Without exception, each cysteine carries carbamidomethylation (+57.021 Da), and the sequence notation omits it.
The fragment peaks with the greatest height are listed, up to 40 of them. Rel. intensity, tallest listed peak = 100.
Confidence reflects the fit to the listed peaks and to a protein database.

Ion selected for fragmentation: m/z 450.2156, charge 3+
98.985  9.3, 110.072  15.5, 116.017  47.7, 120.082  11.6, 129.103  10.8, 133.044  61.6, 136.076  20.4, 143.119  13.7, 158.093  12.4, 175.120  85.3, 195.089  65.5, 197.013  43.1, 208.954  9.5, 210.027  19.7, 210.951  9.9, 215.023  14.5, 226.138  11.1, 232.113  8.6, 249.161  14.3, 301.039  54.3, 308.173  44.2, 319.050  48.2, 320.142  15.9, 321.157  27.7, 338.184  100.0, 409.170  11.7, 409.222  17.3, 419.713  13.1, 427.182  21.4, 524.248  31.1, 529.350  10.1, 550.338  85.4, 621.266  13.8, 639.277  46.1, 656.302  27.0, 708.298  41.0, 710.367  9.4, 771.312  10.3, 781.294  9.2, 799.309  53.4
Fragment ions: [(110.07, "H immonium"), (133.04, "C(cam) immonium"), (136.08, "Y immonium"), (158.09, "y1-NH3"), (175.12, "y1"), (195.09, "b2"), (226.14, "y3++"), (308.17, "b3"), (320.14, "b6++"), (321.16, "y2-NH3"), (338.18, "y2"), (409.22, "b4"), (524.25, "b5"), (550.34, "y4"), (621.27, "b6-H2O"), (639.28, "b6"), (710.37, "y5"), (771.31, "a7"), (781.29, "b7-H2O"), (799.31, "b7")]
Hits:
- GHLTDDCVLYR | 99%
Chemical formula: C57H89N17O19S; Theoretical neutral mass: 1347.6241 Da; Mass error: +0.6 ppm; Bond coverage: 9 of 10; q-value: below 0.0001; Measured neutral mass: 1347.625 Da

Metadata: Cleaved with trypsin. Mass spectrometer used: Q Exactive.